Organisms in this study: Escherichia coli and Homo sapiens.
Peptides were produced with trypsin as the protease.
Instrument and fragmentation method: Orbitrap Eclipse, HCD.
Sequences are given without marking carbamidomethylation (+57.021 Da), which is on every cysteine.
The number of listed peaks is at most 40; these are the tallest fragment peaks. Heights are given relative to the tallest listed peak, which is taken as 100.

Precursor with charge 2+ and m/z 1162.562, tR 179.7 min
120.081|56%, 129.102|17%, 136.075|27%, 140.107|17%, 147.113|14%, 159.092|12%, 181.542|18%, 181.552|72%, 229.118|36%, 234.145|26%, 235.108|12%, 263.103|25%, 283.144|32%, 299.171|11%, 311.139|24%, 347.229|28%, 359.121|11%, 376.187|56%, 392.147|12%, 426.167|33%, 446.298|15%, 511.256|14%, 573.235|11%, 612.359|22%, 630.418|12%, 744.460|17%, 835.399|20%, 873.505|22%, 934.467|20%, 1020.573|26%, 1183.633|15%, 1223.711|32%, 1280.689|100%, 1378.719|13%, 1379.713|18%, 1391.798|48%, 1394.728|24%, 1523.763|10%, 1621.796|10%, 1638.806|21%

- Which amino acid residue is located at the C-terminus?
  Lysine, symbol K.

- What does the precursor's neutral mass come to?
  That works out to 2323.109 Da: (m/z − 1.00728) × 2.

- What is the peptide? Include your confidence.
  IDFYFDENPYFENK[+56.0262]VLSK [90%]

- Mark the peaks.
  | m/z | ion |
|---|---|
| 147.11 | y1 |
| 234.15 | y2 |
| 347.23 | y3 |
| 446.30 | y4 |
| 630.42 | y5 |
| 744.46 | y6 |
| 873.51 | y7 |
| 1020.57 | y8 |
| 1183.63 | y9 |
| 1280.69 | y10 |
| 1394.73 | y11 |
| 1523.76 | y12 |
| 1638.81 | y13 |
| 229.12 | b2 |
| 376.19 | b3 |
| 129.10 | y1-H2O |
| 235.11 | internal DF-CO |
| 263.10 | internal DF |
| 283.14 | internal FY-CO |
| 299.17 | internal NK[+56.0262] |
| 311.14 | internal FY |
| 359.12 | internal DEN |
| 392.15 | internal FDE |
| 426.17 | internal DFY |
| 573.24 | internal DFYF |
| 835.40 | internal PYFENK[+56.0262] |
| 120.08 | imm. F |
| 136.08 | imm. Y |